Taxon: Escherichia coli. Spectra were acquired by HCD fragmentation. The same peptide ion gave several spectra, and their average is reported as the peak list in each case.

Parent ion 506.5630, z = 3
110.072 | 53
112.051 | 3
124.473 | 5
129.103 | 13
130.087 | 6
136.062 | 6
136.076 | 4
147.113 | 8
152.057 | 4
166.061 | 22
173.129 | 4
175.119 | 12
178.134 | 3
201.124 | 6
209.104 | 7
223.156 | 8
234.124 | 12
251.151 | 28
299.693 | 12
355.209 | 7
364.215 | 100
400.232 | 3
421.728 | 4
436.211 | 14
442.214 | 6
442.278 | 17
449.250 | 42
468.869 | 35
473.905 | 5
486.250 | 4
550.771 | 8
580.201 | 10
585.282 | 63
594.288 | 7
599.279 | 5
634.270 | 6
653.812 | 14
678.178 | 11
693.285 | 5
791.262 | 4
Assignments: [(175.12, "y1"), (442.28, "y4"), (299.69, "y5++"), (364.22, "y6++"), (421.73, "y7++"), (486.25, "y8++"), (550.77, "y9++"), (634.27, "y10++"), (468.87, "y11+++"), (251.15, "b2"), (791.26, "b6"), (355.21, "y6-H2O++"), (585.28, "y10-H3PO4++"), (653.81, "y11-H3PO4++"), (693.29, "b6-H3PO4"), (223.16, "a2"), (473.91, "precursor-H3PO4+++"), (110.07, "immonium H")]
Putative peptide: IHS[+79.9663]EEDERPIGR
Certainty: 99%
Modifications: phosphorylation on S3 | Chemical formula: C59H97N20O25P | Backbone bonds with an ion: 9 of 11 | Order not shown by the fragments: P9-G11